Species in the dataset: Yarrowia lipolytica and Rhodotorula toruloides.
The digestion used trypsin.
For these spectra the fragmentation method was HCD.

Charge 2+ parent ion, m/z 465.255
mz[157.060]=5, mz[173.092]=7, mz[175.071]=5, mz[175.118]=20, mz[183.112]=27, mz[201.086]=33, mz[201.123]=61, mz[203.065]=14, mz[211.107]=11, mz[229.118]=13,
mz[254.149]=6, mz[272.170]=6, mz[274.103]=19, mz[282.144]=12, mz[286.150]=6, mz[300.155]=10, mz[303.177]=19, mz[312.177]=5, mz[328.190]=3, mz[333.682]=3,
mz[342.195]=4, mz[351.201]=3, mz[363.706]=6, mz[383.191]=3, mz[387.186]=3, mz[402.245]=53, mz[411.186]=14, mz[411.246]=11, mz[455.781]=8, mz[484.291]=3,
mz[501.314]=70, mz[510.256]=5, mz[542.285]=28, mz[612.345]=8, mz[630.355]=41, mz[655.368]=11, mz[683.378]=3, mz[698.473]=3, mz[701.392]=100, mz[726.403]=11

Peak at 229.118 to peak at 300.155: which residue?
Taking the difference yields 71.037, in agreement with alanine (A), residue mass 71.037.

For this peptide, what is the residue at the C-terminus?
The residue is arginine (R).

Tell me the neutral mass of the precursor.
928.495 Da, obtained as 2 × (m/z − 1.00728).

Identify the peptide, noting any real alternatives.
1. EVAEVVQR, very high, 99%

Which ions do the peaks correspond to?
173.09 is int(AE-CO), 175.12 is y1, 201.09 is int(AE), 201.12 is a2, 211.11 is b2-H2O, 229.12 is b2, 282.14 is b3-H2O, 286.15 is y2-NH3, 300.16 is b3, 303.18 is y2, 342.20 is y6-H2O++, 351.20 is y6++, 402.25 is y3, 411.19 is b4-H2O, 484.29 is y4-NH3, 501.31 is y4, 510.26 is b5-H2O, 612.35 is y5-H2O, 630.36 is y5, 683.38 is y6-H2O, 701.39 is y6

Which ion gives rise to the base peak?
The annotation at m/z 701.392 is y6, which stands for the last 6 residues (AEVVQR), charge 1+.

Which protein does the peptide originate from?
BY PROTMAP: gi|472582279|gb|EMS19971.1| 8-amino-7-oxononanoate synthase [Rhodosporidium toruloides NP11] gi|647400184|emb|CDR45444.1| RHTO0S11e00276g1_1 [Rhodosporidium toruloides] (FGENESH: predicted gene_3.8, A0A0K3CES2, Rhodotorula toruloides), residues 197 to 204.

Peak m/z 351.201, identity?
That peak, m/z 351.201, is y6++: the last 6 residues (AEVVQR), charge 2+.